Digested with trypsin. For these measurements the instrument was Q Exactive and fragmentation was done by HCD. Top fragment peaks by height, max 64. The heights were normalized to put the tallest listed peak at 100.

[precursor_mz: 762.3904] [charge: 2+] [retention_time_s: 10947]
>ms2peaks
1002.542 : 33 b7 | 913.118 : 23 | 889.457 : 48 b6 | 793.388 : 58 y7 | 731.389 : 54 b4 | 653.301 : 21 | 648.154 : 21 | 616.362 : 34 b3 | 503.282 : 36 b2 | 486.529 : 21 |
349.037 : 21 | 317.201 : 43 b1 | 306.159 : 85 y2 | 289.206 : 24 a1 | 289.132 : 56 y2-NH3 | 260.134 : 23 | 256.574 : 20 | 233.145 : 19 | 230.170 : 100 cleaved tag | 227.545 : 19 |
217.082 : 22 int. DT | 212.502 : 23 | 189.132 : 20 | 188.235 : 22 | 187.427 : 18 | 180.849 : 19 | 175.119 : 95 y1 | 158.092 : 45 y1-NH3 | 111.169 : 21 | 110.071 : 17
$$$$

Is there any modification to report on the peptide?
Yes (a TMT 6/10/11-plex tag on the N-terminus).

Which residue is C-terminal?
Arginine, symbol R.

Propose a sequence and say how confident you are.
(+229.16)-SWIDTGLSEMR 99%